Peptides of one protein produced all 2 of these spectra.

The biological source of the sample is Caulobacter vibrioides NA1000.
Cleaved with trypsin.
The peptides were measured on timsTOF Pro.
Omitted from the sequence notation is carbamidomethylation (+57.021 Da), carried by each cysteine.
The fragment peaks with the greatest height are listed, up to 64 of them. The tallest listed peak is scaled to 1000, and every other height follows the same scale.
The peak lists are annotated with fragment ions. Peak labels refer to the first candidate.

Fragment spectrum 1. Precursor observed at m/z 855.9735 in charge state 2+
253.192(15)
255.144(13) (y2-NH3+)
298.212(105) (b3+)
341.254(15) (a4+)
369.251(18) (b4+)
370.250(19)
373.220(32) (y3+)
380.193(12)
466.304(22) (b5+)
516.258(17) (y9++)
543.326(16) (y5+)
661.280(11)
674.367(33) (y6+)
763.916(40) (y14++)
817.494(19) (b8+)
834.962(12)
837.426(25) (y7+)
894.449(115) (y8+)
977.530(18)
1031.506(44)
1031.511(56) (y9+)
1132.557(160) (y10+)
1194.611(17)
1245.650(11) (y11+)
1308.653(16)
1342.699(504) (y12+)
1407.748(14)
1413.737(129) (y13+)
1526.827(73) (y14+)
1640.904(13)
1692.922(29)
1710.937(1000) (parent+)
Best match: ALLAPITHGYMAVTPR (99%)

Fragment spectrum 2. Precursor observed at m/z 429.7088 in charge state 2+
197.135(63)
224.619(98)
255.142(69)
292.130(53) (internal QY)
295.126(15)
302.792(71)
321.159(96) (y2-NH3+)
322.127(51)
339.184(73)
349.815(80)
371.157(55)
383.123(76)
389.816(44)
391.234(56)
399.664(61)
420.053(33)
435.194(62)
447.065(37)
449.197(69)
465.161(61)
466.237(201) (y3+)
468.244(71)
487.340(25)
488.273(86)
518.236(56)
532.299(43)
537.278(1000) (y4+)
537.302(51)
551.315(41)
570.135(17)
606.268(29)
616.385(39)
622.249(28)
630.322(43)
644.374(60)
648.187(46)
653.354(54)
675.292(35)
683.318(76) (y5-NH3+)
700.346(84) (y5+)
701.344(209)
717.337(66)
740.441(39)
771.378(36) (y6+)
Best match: SAYAQYR (95%)

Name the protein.
Outer membrane lipoprotein (CCNA_03806, A0A0H3CCK7).

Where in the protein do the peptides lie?
ALLAPITHGYMAVTPR (81-96), SAYAQYR (247-253).

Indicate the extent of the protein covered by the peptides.
23 of 286 residues, which is 8%.